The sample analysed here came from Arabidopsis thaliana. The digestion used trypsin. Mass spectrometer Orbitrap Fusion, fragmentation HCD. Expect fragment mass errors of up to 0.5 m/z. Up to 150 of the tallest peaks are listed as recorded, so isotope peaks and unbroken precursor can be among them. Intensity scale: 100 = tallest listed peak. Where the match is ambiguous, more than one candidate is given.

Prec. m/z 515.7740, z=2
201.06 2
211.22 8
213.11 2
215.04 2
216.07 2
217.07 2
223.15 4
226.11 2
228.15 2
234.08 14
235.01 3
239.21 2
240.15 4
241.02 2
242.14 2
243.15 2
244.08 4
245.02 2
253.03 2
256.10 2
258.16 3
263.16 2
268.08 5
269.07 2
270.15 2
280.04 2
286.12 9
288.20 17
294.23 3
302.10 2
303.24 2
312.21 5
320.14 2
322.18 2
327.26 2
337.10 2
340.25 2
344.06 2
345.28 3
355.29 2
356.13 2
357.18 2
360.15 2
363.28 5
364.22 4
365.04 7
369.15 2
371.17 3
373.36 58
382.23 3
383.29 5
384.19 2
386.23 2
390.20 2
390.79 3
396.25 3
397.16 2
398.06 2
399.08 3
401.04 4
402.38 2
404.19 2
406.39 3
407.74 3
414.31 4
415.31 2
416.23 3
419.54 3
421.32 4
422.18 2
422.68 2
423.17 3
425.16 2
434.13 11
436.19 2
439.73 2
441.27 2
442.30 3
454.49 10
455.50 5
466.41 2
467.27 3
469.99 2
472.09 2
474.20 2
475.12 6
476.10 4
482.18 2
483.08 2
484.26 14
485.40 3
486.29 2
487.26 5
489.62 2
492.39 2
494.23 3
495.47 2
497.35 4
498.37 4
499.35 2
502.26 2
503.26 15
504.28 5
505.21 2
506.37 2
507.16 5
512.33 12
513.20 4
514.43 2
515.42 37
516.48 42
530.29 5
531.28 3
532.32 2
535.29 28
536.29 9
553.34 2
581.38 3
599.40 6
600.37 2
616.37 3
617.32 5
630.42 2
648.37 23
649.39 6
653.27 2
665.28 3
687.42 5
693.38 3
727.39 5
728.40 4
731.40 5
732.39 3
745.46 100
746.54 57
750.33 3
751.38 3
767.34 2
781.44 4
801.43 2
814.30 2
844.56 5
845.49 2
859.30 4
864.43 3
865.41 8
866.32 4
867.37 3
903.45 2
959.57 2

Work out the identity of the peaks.
y2 +SK = 234.08, y3 +E = 363.28, y4 +A = 434.13, y5 +T = 535.29, y6 +L = 648.37, y7 +P = 745.46, y7 2+ = 373.36, y8 +V = 844.56, b3 +ADV = 286.12, y4-H2O = 416.23, y7-H2O = 727.39, a3 = 258.16, y5 13C = 536.29, y6 13C = 649.39, y7 13C = 746.54, y8 13C = 845.49

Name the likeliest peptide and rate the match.
ADVPLTAESK - 0.99

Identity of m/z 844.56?
Assignment for m/z 844.56: y8, i.e. the last 8 residues (VPLTAESK), charge 1+.

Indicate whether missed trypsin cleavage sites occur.
None.